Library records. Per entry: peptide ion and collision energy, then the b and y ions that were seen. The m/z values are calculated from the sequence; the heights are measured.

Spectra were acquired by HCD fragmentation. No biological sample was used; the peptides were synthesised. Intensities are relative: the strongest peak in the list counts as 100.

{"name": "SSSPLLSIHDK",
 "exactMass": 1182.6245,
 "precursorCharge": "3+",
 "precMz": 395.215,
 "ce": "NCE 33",
 "mz": [147.113,175.071,262.140,300.161,356.703,399.199,461.771,512.283,599.315,712.399,825.483,922.536],
 "intensity": [60,31,18,6,5,92,33,19,89,100,53,5],
 "ion": ["y1","b2","y2","y5(2+)","y6(2+)","y3","y8(2+)","y4","y5","y6","y7","y8"]}

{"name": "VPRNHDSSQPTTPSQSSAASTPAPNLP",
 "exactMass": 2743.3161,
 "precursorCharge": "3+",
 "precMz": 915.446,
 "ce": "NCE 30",
 "mz": [116.071,229.155,343.198,440.250,511.244,559.771,604.331,608.340,610.294,660.818,719.358,816.890,860.406,893.422,939.440,974.959,1018.475,1021.481,1068.999,1117.525,1139.533,1153.044,1201.570,1258.592,1315.134,1320.629],
 "intensity": [42,12,4,31,18,2,4,3,4,19,10,3,4,4,10,28,12,47,30,3,8,100,3,44,16,19],
 "ion": ["y1","y2","y3","y4","b9(2+)","b10(2+)","b5","y6","b11(2+)","b12(2+)","b6","b15(2+)","b16(2+)","b8","b18(2+)","b19(2+)","b20(2+)","b9","b21(2+)","b22(2+)","y23(2+)","b23(2+)","b24(2+)","b25(2+)","b26(2+)","b12"]}

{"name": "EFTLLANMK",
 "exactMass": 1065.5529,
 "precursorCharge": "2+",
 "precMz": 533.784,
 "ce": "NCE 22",
 "mz": [147.113,277.118,278.153,345.204,378.166,392.196,395.728,463.233,469.262,491.250,576.317,689.401,790.449],
 "intensity": [13,16,3,3,9,16,16,100,2,3,100,35,52],
 "ion": ["y1","b2","y2","y6(2+)","b3","y3","y7(2+)","y4","y8(2+)","b4","y5","y6","y7"]}

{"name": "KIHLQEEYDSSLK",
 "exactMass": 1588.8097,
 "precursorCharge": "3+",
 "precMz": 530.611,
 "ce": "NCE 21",
 "mz": [147.113,310.698,347.229,356.679,375.219,379.245,434.261,439.740,485.722,492.329,521.272,549.288,549.751,578.785,606.293,620.388,665.817,674.823,712.351,722.359,731.365,841.394,878.473,970.436],
 "intensity": [12,44,10,9,50,28,34,100,8,14,63,40,30,40,37,11,7,32,95,16,18,38,10,51],
 "ion": ["y1","b5(2+)","y3","y6(2+)","b6(2+)","b3","y4","b7(2+)","y8(2+)","b4","b8(2+)","y5","y9(2+)","b9(2+)","y10(2+)","b5","b11(2+)","y11(2+)","y6","b12(2+)","y12(2+)","y7","b7","y8"]}

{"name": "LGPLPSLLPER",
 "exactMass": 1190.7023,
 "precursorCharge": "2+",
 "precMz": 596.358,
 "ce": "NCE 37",
 "mz": [171.113,175.119,268.166,381.250,401.214,406.237,462.779,514.298,627.382,678.419,714.414,811.467,924.551,1021.604,1078.625],
 "intensity": [6,8,25,1,10,11,1,6,5,1,11,100,5,2,3],
 "ion": ["b2","y1","b3","b4","y3","y7(2+)","y8(2+)","y4","y5","b7","y6","y7","y8","y9","y10"]}

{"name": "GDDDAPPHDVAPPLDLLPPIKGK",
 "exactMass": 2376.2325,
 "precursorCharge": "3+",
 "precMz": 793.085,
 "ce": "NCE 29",
 "mz": [147.113,173.056,204.134,288.083,320.213,332.229,376.755,403.110,403.159,474.147,510.207,542.366,545.725,594.252,595.879,639.419,642.778,644.405,699.320,752.503,756.834,805.311,813.376,855.501,865.587,869.918,904.027,920.338,952.554,980.614,1019.406,1090.444,1093.698,1187.496,1190.751,1287.803,1512.660,1625.744,1738.828],
 "intensity": [1,2,3,2,12,5,1,2,1,6,1,7,1,10,3,100,6,29,2,9,14,1,15,1,5,5,2,2,10,10,6,45,3,2,7,3,6,3,2],
 "ion": ["y1","b2","y2","b3","y6(2+)","y3","y7(2+)","b4","b8(2+)","b5","b10(2+)","y5","b11(2+)","b12(2+)","y11(2+)","y6","b13(2+)","y12(2+)","b14(2+)","y7","b15(2+)","b8","b16(2+)","y16(2+)","y8","b17(2+)","y17(2+)","b9","y18(2+)","y9","b10","b11","y10","b12","y11","y12","b15","b16","b17"]}

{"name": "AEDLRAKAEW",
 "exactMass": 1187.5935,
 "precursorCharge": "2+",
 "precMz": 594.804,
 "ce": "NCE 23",
 "mz": [201.087,205.097,334.140,392.719,405.177,428.238,437.251,492.759,494.764,533.272,559.285,585.299,604.309,656.336,760.410,784.431,855.468,873.494,984.511,988.521],
 "intensity": [16,27,8,2,8,5,56,100,22,3,6,6,5,3,3,31,19,4,20,7],
 "ion": ["b2","y1","y2","b7(2+)","y3","b8(2+)","y7(2+)","b9(2+)","y8(2+)","y4","y9(2+)","b5","y5","b6","y6","b7","b8","y7","b9","y8"]}

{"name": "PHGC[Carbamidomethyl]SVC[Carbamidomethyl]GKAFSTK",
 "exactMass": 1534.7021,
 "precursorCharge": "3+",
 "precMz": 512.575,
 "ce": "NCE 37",
 "mz": [147.113,235.119,248.160,292.140,335.193,449.726,482.261,539.203,542.776,553.298,651.302,719.832,738.414,798.302,898.445,997.514,1084.546],
 "intensity": [92,100,20,12,38,18,38,26,14,56,30,15,55,11,63,10,17],
 "ion": ["y1","b2","y2","b3","y3","y8(2+)","y4","b5","y10(2+)","y5","y12(2+)","y13(2+)","y7","b7","y8","y9","y10"]}

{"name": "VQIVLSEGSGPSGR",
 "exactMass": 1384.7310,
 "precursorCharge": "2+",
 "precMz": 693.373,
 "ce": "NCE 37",
 "mz": [175.119,228.134,341.218,416.225,440.287,473.247,560.279,617.300,746.343,833.375,946.459,1045.527,1158.611],
 "intensity": [17,100,38,5,5,8,5,33,15,51,59,46,37],
 "ion": ["y1","b2","b3","y4","b4","y5","y6","y7","y8","y9","y10","y11","y12"]}

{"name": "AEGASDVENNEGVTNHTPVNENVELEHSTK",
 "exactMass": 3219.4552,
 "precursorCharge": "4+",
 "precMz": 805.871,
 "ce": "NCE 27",
 "mz": [147.113,201.087,258.108,301.151,329.146,335.193,416.178,422.214,471.748,472.251,528.770,531.205,593.291,601.294,630.273,650.312,650.317,702.347,714.378,745.361,748.373,759.316,783.375,798.897,821.390,843.421,863.369,864.404,867.426,897.427,924.448,935.769,942.489,961.430,964.780,974.972,988.459,1007.466,1018.451,1024.506,1053.016,1056.532,1082.973,1117.538,1139.994,1174.559,1185.575,1231.581,1296.102,1299.618,1495.739],
 "intensity": [14,100,88,38,42,16,9,11,8,19,14,16,11,16,21,25,25,14,25,10,33,10,16,15,45,75,7,71,13,44,20,24,23,8,73,47,8,56,9,15,67,16,6,20,8,18,13,28,24,11,19],
 "ion": ["y1","b2","b3","y5(2+)","b4","y3","b5","y7(2+)","y8(2+)","y4","y9(2+)","b6","y10(2+)","y5","b7","y11(2+)","y17(3+)","y19(3+)","y6","y20(3+)","y13(2+)","b8","y21(3+)","y14(2+)","y22(3+)","y7","b17(2+)","y23(3+)","y15(2+)","y24(3+)","y16(2+)","y25(3+)","y8","b19(2+)","y26(3+)","y17(2+)","y27(3+)","y28(3+)","b20(2+)","y18(2+)","y19(2+)","y9","b21(2+)","y20(2+)","b22(2+)","y21(2+)","y10","y22(2+)","y23(2+)","y11","y13"]}

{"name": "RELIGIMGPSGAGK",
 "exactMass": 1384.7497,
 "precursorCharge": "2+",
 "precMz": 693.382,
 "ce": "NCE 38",
 "mz": [147.113,204.134,275.171,286.151,332.193,399.235,407.236,419.225,435.747,512.319,516.278,569.341,573.299,682.425,704.340,813.465,817.424,870.487,874.445,987.529,1054.571,1111.593,1182.630,1239.651],
 "intensity": [52,100,37,13,42,10,3,11,7,16,28,37,37,71,20,59,4,92,9,3,9,33,16,12],
 "ion": ["y1","y2","y3","b2","y4","b3","b7(2+)","y5","b8(2+)","b4","y6","b5","y7","b6","y8","b7","y9","b8","y10","y11","b10","b11","b12","b13"]}